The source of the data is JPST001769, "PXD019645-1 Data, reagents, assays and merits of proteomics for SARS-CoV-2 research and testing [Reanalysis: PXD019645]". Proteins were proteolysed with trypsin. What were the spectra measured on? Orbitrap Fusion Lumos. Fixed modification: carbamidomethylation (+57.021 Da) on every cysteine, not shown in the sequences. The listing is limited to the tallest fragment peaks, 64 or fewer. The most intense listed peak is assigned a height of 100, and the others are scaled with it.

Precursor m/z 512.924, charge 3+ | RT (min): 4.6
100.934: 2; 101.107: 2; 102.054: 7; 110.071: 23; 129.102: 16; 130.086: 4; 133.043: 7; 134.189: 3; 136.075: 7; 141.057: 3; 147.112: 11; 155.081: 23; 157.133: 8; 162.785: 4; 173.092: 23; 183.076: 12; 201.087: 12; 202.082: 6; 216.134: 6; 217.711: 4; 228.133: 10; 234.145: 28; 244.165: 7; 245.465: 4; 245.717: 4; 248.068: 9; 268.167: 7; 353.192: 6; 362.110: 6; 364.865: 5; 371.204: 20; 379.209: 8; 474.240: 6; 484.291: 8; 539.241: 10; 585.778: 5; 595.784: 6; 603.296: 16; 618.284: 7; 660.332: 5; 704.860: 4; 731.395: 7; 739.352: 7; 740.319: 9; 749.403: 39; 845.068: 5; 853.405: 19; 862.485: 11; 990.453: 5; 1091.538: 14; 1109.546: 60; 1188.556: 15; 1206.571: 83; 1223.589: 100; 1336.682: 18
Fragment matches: 147.112 -> y1, 234.145 -> y2, 371.204 -> y3, 484.291 -> y4, 749.403 -> y6, 862.485 -> y7, 1109.546 -> y9, 1223.589 -> y10, 1336.682 -> y11, 201.087 -> b2, 129.102 -> y1-H2O, 130.086 -> y1-NH3, 216.134 -> y2-H2O, 353.192 -> y3-H2O, 731.395 -> y6-H2O, 1091.538 -> y9-H2O, 1206.571 -> y10-NH3, 603.296 -> y10-H2O++, 660.332 -> y11-NH3++, 183.076 -> b2-H2O, 102.054 -> a1, 173.092 -> a2, 202.082 -> internal NS, 228.133 -> internal IN, 248.068 -> internal SC, 362.110 -> internal NSC, 379.209 -> internal LHQ, 539.241 -> internal CLHQ, 101.107 -> Imm-K, 110.071 -> Imm-H, 133.043 -> Imm-C(cam)
Ranking: {"EAINSCLHQIHSK": "99%"}
Formula: C64H105N21O21S | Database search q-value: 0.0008 | Neutral mass: 1535.750 Da | Residues whose order the peaks leave open: E1-A2, S5-C6, H8-Q9